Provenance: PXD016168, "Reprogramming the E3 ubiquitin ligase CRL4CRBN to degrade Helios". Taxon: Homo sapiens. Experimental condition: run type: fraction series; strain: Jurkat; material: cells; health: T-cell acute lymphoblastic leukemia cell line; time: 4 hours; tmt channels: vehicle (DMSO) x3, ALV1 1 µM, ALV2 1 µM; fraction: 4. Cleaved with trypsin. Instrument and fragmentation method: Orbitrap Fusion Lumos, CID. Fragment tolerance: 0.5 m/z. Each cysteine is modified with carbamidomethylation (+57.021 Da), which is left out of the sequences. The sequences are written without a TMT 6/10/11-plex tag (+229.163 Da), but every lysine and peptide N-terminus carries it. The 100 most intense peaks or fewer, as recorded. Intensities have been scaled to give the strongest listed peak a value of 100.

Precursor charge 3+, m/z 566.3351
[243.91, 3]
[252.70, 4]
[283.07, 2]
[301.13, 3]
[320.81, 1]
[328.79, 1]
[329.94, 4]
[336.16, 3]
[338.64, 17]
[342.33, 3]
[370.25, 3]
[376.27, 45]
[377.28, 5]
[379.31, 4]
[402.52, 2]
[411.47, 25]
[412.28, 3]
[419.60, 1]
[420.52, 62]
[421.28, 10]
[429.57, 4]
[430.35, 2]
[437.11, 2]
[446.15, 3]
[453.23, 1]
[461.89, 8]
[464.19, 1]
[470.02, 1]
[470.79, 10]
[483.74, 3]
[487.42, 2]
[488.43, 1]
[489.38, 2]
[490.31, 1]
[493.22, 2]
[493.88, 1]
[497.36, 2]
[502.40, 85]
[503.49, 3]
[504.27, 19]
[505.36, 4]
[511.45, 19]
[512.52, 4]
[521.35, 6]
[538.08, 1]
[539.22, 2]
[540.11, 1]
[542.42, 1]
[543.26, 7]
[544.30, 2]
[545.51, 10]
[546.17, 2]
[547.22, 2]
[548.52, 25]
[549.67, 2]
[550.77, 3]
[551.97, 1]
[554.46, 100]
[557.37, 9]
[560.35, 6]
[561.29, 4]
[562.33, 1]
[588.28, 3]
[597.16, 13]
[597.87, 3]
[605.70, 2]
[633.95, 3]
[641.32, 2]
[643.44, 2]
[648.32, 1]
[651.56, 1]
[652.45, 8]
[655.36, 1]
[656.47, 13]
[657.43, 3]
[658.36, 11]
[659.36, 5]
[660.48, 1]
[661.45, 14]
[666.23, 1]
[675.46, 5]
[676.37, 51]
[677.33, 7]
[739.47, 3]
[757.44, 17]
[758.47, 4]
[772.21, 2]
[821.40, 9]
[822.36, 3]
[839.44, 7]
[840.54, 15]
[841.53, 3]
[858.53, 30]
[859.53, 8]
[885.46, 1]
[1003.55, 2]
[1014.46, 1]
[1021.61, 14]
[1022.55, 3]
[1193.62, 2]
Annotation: 252.70: y2^2, 338.64: y4^2, 370.25: b5-18^2, 376.27: y1, 377.28: y1 13C, 379.31: b5^2, 420.52: y5^2, 470.79: y6^2, 502.40: b7-18^2, 504.27: y2, 505.36: y2 13C, 511.45: b7^2, 521.35: y7^2, 597.16: b9^2, 656.47: b4, 657.43: b4 13C, 658.36: y4-18, 661.45: b10^2, 676.37: y4, 677.33: y4 13C, 739.47: b5-18, 757.44: b5, 758.47: b5 13C, 839.44: y5, 840.54: b6-18, 841.53: b6-18 13C, 858.53: b6, 859.53: b6 13C, 1021.61: b7, 1022.55: b7 13C, 1193.62: b9
Peptide: ISILTTYN(+0.98)GQK
Est. probability: 0.85
Next best: anything else, probability 0.15
Backbone bonds with an ion: 6 of 10 | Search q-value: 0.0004 | Organism: Homo sapiens | Precursor neutral mass: 1695.983 Da